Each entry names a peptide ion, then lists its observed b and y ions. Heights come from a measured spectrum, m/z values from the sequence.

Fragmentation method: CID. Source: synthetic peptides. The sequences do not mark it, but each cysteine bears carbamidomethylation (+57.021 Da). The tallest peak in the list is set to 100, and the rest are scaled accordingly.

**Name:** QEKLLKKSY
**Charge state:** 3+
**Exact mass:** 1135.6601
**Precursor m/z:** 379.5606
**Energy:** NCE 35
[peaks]
	182.081 | 9 "y1"
	199.108 | 1 "y3^2"
	258.108 | 4 "b2"
	263.155 | 1 "y4^2"
	269.113 | 4 "y2"
	306.689 | 2 "b5^2"
	319.697 | 10 "y5^2"
	370.737 | 2 "b6^2"
	376.239 | 2 "y6^2"
	386.203 | 1 "b3"
	397.208 | 1 "y3"
	434.784 | 4 "b7^2"
	440.287 | 64 "y7^2"
	478.300 | 100 "b8^2"
	499.287 | 1 "b4"
	504.808 | 9 "y8^2"
	525.303 | 9 "y4"
	638.387 | 1 "y5"
	751.471 | 1 "y6"

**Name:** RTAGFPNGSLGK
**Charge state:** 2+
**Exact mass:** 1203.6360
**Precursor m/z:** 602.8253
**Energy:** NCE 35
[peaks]
	204.134 | 32 "y2"
	258.156 | 4 "b2"
	288.161 | 1 "y6^2"
	315.672 | 3 "b6^2"
	317.218 | 24 "y3"
	329.193 | 5 "b3"
	372.693 | 5 "b7^2"
	386.215 | 9 "b4"
	401.204 | 11 "b8^2"
	404.250 | 10 "y4"
	410.222 | 5 "y8^2"
	444.720 | 7 "b9^2"
	461.272 | 22 "y5"
	474.251 | 5 "y10^2"
	501.262 | 2 "b10^2"
	533.283 | 100 "b5"
	575.315 | 15 "y6"
	630.336 | 7 "b6"
	672.367 | 57 "y7"
	744.379 | 23 "b7"
	801.400 | 21 "b8"
	819.436 | 10 "y8"
	876.457 | 6 "y9"
	888.432 | 49 "b9"
	947.495 | 6 "y10"
	1001.516 | 91 "b10"
	1048.542 | 13 "y11"
	1058.538 | 69 "b11"

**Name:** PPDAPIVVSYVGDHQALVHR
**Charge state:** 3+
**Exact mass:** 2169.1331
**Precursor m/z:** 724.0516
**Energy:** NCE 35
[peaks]
	298.187 | 4 "y5^2"
	310.140 | 19 "b3"
	312.178 | 17 "y2"
	381.177 | 20 "b4"
	411.246 | 16 "y3"
	430.746 | 62 "y7^2"
	478.230 | 5 "b5"
	488.260 | 24 "y8^2"
	516.770 | 11 "y9^2"
	524.330 | 19 "y4"
	566.305 | 29 "y10^2"
	591.314 | 22 "b6"
	595.367 | 52 "y5"
	647.836 | 29 "y11^2"
	690.382 | 24 "b7"
	691.352 | 75 "y12^2"
	740.886 | 22 "y13^2"
	788.394 | 46 "b15^2"
	789.451 | 28 "b8"
	790.421 | 40 "y14^2"
	823.912 | 13 "b16^2"
	846.963 | 4 "y15^2"
	860.485 | 26 "y7"
	876.483 | 15 "b9"
	880.454 | 28 "b17^2"
	895.489 | 100 "y16^2"
	929.989 | 24 "b18^2"
	931.008 | 53 "y17^2"
	975.512 | 10 "y8"
	998.518 | 55 "b19^2"
	1032.533 | 39 "y9"
	1039.546 | 12 "b10"
	1131.602 | 27 "y10"
	1138.614 | 10 "b11"
	1195.636 | 3 "b12"
	1294.665 | 4 "y11"
	1310.663 | 25 "b13"
	1381.697 | 6 "y12"
	1447.722 | 2 "b14"
	1579.834 | 1 "y14"

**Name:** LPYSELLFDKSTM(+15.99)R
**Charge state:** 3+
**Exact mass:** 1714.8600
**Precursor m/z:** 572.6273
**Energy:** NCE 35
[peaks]
	175.119 | 1 "y1"
	211.144 | 5 "b2"
	212.105 | 1 "y3^2"
	255.621 | 1 "y4^2"
	319.668 | 4 "y5^2"
	322.154 | 1 "y2"
	374.207 | 2 "b3"
	377.182 | 1 "y6^2"
	423.202 | 1 "y3"
	450.716 | 4 "y7^2"
	461.239 | 1 "b4"
	507.258 | 4 "y8^2"
	510.234 | 7 "y4"
	563.800 | 30 "y9^2"
	590.282 | 3 "b5"
	628.321 | 8 "y10^2"
	638.329 | 3 "y5"
	647.340 | 1 "b11^2"
	671.837 | 31 "y11^2"
	697.864 | 2 "b12^2"
	703.366 | 2 "b6"
	753.356 | 100 "y6"
	753.369 | 100 "y12^2"
	771.381 | 4 "b13^2"
	801.895 | 67 "y13^2"
	816.450 | 3 "b7"
	900.424 | 2 "y7"
	963.519 | 1 "b8"
	1013.508 | 1 "y8"
	1078.546 | 2 "b9"
	1126.593 | 1 "y9"
	1206.641 | 1 "b10"
	1342.667 | 1 "y11"

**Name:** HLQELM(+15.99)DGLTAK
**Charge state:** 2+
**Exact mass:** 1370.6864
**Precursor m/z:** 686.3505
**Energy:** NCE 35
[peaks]
	218.150 | 5 "y2"
	251.150 | 61 "b2"
	319.198 | 12 "y3"
	376.186 | 1 "y7^2"
	379.209 | 10 "b3"
	384.689 | 1 "b6^2"
	432.282 | 7 "y4"
	442.203 | 3 "b7^2"
	489.303 | 61 "y5"
	497.250 | 2 "y9^2"
	508.251 | 18 "b4"
	527.255 | 3 "b9^2"
	561.279 | 2 "y10^2"
	577.779 | 10 "b10^2"
	604.330 | 17 "y6"
	613.298 | 8 "b11^2"
	617.821 | 29 "y11^2"
	621.336 | 19 "b5"
	751.365 | 16 "y7"
	768.371 | 10 "b6"
	864.450 | 24 "y8"
	883.398 | 53 "b7"
	940.419 | 17 "b8"
	993.492 | 47 "y9"
	1053.503 | 26 "b9"
	1121.551 | 100 "y10"
	1154.551 | 13 "b10"
	1225.588 | 21 "b11"
	1234.635 | 18 "y11"

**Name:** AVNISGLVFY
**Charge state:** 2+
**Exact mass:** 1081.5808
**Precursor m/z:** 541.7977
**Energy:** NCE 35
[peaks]
	171.113 | 3 "b2"
	182.081 | 37 "y1"
	285.156 | 22 "b3"
	329.150 | 100 "y2"
	398.240 | 38 "b4"
	428.218 | 32 "y3"
	485.272 | 45 "b5"
	541.302 | 8 "y4"
	598.324 | 18 "y5"
	655.377 | 37 "b7"
	685.356 | 73 "y6"
	754.446 | 64 "b8"
	798.440 | 4 "y7"
	901.514 | 44 "b9"

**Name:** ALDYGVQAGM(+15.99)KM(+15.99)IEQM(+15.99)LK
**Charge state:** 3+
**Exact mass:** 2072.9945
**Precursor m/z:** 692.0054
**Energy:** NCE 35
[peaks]
	204.120 | 1 "y3^2"
	260.197 | 1 "y2"
	268.149 | 1 "y4^2"
	300.155 | 6 "b3"
	389.212 | 1 "y6^2"
	407.232 | 3 "y3"
	462.730 | 1 "y7^2"
	463.219 | 2 "b4"
	520.240 | 2 "b5"
	526.778 | 3 "y8^2"
	535.291 | 6 "y4"
	575.782 | 7 "b11^2"
	600.295 | 3 "y9^2"
	619.309 | 7 "b6"
	628.806 | 9 "y10^2"
	649.299 | 24 "b12^2"
	664.325 | 38 "y11^2"
	664.333 | 38 "y5"
	705.841 | 11 "b13^2"
	728.354 | 15 "y12^2"
	747.367 | 3 "b7"
	770.363 | 10 "b14^2"
	777.417 | 13 "y6"
	777.888 | 13 "y13^2"
	806.399 | 43 "y14^2"
	818.404 | 4 "b8"
	834.392 | 9 "b15^2"
	875.426 | 1 "b9"
	887.930 | 33 "y15^2"
	907.910 | 8 "b16^2"
	924.453 | 3 "y7"
	945.444 | 100 "y16^2"
	964.452 | 27 "b17^2"
	1001.986 | 1 "y17^2"
	1022.461 | 2 "b10"
	1052.548 | 1 "y8"
	1150.556 | 2 "b11"
	1199.583 | 1 "y9"
	1256.605 | 1 "y10"
	1297.592 | 1 "b12"
	1327.642 | 1 "y11"
	1410.676 | 1 "b13"
	1539.718 | 1 "b14"
	1814.812 | 1 "b16"

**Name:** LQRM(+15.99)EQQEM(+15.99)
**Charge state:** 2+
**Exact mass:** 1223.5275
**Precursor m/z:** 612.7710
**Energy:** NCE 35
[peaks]
	242.150 | 21 "b2"
	295.096 | 29 "y2"
	398.251 | 25 "b3"
	423.154 | 29 "y3"
	530.248 | 92 "b8^2"
	545.286 | 8 "b4"
	551.213 | 14 "y4"
	556.229 | 18 "y8^2"
	674.329 | 34 "b5"
	680.256 | 8 "y5"
	802.388 | 100 "b6"
	930.446 | 100 "b7"
	983.392 | 37 "y7"
	1059.489 | 48 "b8"
	1111.451 | 3 "y8"

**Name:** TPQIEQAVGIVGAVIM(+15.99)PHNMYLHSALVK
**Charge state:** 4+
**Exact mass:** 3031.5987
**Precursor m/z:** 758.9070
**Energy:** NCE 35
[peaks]
	246.181 | 1 "y2"
	256.497 | 1 "y7^3"
	259.171 | 1 "y5^2"
	310.852 | 1 "y8^3"
	327.166 | 1 "b3"
	327.700 | 1 "y6^2"
	384.242 | 2 "y7^2"
	392.546 | 1 "y10^3"
	430.302 | 1 "y4"
	438.233 | 1 "y11^3"
	440.250 | 2 "b4"
	470.583 | 1 "y12^3"
	517.334 | 1 "y5"
	519.595 | 13 "y13^3"
	531.294 | 1 "y9^2"
	557.290 | 3 "y14^3"
	569.293 | 12 "b5"
	588.316 | 1 "y10^2"
	590.313 | 2 "y15^3"
	632.999 | 13 "y17^3"
	654.393 | 3 "y6"
	656.845 | 4 "y11^2"
	666.022 | 19 "y18^3"
	697.352 | 7 "b6"
	703.716 | 3 "y19^3"
	705.372 | 13 "y12^2"
	722.724 | 5 "y20^3"
	767.477 | 1 "y7"
	768.389 | 5 "b7"
	778.889 | 7 "y13^2"
	822.112 | 1 "y23^3"
	835.431 | 26 "y14^2"
	839.431 | 5 "b23^3"
	867.457 | 6 "b8"
	868.442 | 5 "b24^3"
	884.966 | 19 "y15^2"
	892.121 | 4 "b25^3"
	902.820 | 10 "y25^3"
	920.484 | 18 "y16^2"
	924.479 | 20 "b9"
	929.498 | 8 "b18^2"
	929.816 | 8 "b26^3"
	930.541 | 3 "y8"
	945.507 | 3 "y26^3"
	948.995 | 100 "y17^2"
	962.838 | 1 "b27^3"
	986.520 | 3 "b19^2"
	998.529 | 25 "y18^2"
	1037.563 | 19 "b10"
	1052.040 | 1 "b20^2"
	1055.071 | 1 "y19^2"
	1061.581 | 1 "y9"
	1083.582 | 7 "y20^2"
	1133.572 | 1 "b21^2"
	1136.631 | 1 "b11"
	1168.635 | 1 "y22^2"
	1175.624 | 1 "y10"
	1193.652 | 1 "b12"
	1232.664 | 1 "y23^2"
	1258.643 | 1 "b23^2"
	1264.690 | 2 "b13"
	1337.678 | 1 "b25^2"
	1353.727 | 1 "y25^2"
	1363.758 | 1 "b14"
	1409.736 | 1 "y12"
	1476.842 | 1 "b15"
	1720.930 | 1 "b17"

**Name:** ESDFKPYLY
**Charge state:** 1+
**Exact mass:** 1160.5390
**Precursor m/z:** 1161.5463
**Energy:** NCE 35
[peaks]
	332.109 | 3 "b3"
	458.229 | 1 "y3"
	479.177 | 17 "b4"
	555.281 | 49 "y4"
	607.272 | 13 "b5"
	683.376 | 19 "y5"
	704.325 | 5 "b6"
	830.445 | 81 "y6"
	867.388 | 17 "b7"
	945.472 | 9 "y7"
	980.472 | 100 "b8"
	1032.504 | 9 "y8"

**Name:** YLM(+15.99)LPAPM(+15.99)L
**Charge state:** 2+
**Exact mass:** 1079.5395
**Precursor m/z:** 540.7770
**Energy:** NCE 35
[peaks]
	277.155 | 3 "b2"
	279.137 | 5 "y2"
	376.190 | 100 "y3"
	424.190 | 24 "b3"
	447.227 | 6 "y4"
	544.280 | 1 "y5"
	634.327 | 4 "b5"
	657.364 | 6 "y6"
	705.364 | 67 "b6"
	802.417 | 1 "b7"
	804.399 | 2 "y7"
	949.452 | 10 "b8"

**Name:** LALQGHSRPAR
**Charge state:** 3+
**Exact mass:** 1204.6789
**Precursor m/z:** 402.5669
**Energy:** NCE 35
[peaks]
	175.119 | 1 "y1"
	185.128 | 17 "b2"
	246.156 | 1 "y2"
	250.159 | 1 "y4^2"
	293.675 | 3 "y5^2"
	298.213 | 3 "b3"
	343.209 | 2 "y3"
	362.204 | 3 "y6^2"
	390.715 | 28 "y7^2"
	426.271 | 2 "b4"
	432.246 | 2 "b8^2"
	454.744 | 29 "y8^2"
	483.293 | 1 "b5"
	499.310 | 1 "y4"
	511.286 | 100 "y9^2"
	516.291 | 1 "b10^2"
	546.805 | 45 "y10^2"
	586.342 | 1 "y5"
	620.352 | 1 "b6"
	707.383 | 1 "b7"
	863.485 | 1 "b8"